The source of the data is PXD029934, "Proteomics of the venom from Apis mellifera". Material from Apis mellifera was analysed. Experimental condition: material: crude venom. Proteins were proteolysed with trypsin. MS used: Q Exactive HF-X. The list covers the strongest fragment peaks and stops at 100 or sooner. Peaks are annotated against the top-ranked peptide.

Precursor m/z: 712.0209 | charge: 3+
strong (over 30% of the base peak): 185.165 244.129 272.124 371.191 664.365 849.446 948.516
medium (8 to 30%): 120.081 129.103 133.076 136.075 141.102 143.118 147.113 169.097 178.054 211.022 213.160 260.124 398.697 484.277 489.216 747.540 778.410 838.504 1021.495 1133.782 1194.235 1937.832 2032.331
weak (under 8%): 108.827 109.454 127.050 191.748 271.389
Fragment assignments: 147.113 y1; 664.365 y6; 778.410 y7; 849.446 y8; 948.516 y9; 272.124 b2; 371.191 b3; 484.277 b4; 129.103 y1-H2O; 244.129 a2; 185.165 int VI-CO; 213.160 int VI; 120.081 F immonium
Best candidate: (cam)-DVVIADC(cam)GAEVVANPFSVSK
Reliability: very low, 20%
Other contenders: D(cam)VVIADC(cam)GAEVVANPFSVSK, very low, 20%
Observed mass: 2133.041 Da